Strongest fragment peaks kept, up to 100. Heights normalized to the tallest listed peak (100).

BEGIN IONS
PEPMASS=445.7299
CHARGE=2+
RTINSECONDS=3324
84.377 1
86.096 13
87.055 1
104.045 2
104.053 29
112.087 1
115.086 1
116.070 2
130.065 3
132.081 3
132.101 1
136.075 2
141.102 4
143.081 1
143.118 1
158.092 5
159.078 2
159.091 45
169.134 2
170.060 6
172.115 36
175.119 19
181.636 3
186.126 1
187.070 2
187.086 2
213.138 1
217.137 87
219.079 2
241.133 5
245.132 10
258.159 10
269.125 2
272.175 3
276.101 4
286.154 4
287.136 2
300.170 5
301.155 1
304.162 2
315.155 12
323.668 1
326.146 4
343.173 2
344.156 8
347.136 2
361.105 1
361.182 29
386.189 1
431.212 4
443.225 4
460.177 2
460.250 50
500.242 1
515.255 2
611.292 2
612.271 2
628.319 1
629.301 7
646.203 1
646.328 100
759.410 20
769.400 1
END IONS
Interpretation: MIWVGER
Reliability: uncertain
Also possible: MLWVGER, uncertain
These differ only by I and L, which have the same mass.
Neutral mass: 889.445 Da
Fragment annotation for the leading candidate: 86.096 is imm L/I, 104.053 is imm M, 112.087 is imm R-17, 158.092 is y1-17, 159.078 is GE-28 internal, 159.091 is imm W, 175.119 is y1, 187.070 is GE internal, 217.137 is a2, 245.132 is b2, 258.159 is WV-28 internal, 272.175 is IW-28 internal, 286.154 is WV internal, 287.136 is y2-17, 300.170 is IW internal, 304.162 is y2, 315.155 is y5-17^2+, 323.668 is y5^2+, 343.173 is y3-18, 344.156 is y3-17, 361.182 is y3, 431.212 is b3, 443.225 is y4-17, 460.250 is y4, 628.319 is y5-18, 629.301 is y5-17, 646.328 is y5, 759.410 is y6

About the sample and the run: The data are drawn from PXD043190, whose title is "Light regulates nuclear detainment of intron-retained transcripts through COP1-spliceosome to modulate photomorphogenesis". Species sampled: Arabidopsis thaliana. Experimental condition: genotype: DCS2 overexpression (YFP tag); treatment: immunoprecipitation bait DCS2 (YFP tag). Enzyme used for proteolysis: trypsin. MS/MS on Orbitrap Fusion, fragmentation by HCD.